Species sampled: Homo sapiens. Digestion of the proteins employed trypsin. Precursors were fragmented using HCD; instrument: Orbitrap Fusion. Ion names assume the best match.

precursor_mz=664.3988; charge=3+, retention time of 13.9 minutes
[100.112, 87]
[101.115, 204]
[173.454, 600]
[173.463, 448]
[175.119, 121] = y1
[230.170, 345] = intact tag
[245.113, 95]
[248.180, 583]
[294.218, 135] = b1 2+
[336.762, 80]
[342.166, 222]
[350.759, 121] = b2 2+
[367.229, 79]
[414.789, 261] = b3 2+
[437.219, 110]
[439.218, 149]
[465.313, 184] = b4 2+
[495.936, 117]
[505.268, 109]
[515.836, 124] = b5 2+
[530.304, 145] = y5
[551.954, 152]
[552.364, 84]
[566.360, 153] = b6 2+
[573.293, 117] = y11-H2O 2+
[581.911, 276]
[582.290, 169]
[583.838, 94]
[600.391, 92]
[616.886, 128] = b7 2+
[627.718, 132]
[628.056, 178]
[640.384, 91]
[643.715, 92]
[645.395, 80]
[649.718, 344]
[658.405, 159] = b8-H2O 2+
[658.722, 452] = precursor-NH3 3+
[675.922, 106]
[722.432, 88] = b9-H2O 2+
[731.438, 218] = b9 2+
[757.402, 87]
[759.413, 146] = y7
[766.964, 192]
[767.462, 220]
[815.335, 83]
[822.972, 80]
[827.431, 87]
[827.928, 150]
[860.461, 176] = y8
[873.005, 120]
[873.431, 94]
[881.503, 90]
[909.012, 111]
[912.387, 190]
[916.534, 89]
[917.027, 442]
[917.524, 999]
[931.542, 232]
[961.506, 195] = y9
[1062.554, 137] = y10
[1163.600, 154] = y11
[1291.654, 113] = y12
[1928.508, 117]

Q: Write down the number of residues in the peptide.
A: 14 residues in total.

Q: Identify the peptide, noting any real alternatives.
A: [TMT6plex]-K[TMT6plex]IQTTTTTQAVQGR - 0.90

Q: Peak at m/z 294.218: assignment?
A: The ion b1 2+ accounts for m/z 294.218: the first residue (K), charge 2+.